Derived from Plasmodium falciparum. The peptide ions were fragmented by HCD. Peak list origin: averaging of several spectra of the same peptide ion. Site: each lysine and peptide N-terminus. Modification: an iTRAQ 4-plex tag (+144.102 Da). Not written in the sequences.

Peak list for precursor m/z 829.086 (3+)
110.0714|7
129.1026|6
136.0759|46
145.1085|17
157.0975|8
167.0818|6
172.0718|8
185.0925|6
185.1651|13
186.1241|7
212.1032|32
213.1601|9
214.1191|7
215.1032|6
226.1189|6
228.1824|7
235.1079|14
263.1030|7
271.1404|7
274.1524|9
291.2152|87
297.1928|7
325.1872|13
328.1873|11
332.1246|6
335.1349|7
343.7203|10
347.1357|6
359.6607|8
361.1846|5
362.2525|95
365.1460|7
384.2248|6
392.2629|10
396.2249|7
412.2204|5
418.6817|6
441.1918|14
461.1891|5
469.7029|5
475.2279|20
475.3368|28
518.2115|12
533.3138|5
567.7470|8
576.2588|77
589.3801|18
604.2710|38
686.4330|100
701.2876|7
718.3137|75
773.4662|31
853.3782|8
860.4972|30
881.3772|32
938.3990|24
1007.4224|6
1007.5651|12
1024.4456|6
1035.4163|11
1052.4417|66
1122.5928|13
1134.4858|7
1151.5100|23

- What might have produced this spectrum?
  * ESNENYGNVLVDFSSPNIAK, 99%

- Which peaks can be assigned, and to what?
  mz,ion
136.08,immonium Y
145.11,cleaved tag
157.10,int SP-CO
167.08,int SP-H2O
172.07,int GN
185.09,int SP
185.17,int VL-CO
186.12,int NV-CO
212.10,int PN
213.16,int VL
214.12,int NV
215.10,int VD
235.11,int FS
263.10,int DF
271.14,int GNV
274.15,b1
291.22,y1
325.19,int PNI
328.19,int LVD
335.13,int NYG
343.72,y5^2+
361.18,b2
362.25,y2
384.22,int GNVL
396.22,int PNIA
412.22,int SPNI
475.23,b3
475.34,y3
589.38,y4
604.27,b4
686.43,y5
701.29,b5-NH3
718.31,b5
773.47,y6
853.38,a6
860.50,y7
881.38,b6
938.40,b7
1007.57,y8
1024.45,a8
1035.42,b8-NH3
1052.44,b8
1122.59,y9
1134.49,b9-NH3
1151.51,b9

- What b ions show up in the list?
  b1, b2, b3, b4, b5, b6, b7, b8 and b9.

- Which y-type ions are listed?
  y1, y2, y3, y4, y5, y6, y7, y8 and y9.

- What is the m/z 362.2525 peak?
  m/z 362.2525 is assigned as y2, that is, the last 2 residues (AK), charge 1+.